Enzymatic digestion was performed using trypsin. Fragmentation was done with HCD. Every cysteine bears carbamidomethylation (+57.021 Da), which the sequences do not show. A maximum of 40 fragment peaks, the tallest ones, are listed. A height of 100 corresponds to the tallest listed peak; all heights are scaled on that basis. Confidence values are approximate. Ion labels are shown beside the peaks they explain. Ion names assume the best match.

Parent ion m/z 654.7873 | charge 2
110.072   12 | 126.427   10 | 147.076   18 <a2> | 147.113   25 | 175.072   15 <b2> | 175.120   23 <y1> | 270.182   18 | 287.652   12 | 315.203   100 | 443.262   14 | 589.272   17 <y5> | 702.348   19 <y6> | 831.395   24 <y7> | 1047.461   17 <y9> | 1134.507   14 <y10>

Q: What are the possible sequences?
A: SSSSEELNNGER (confidence 99%)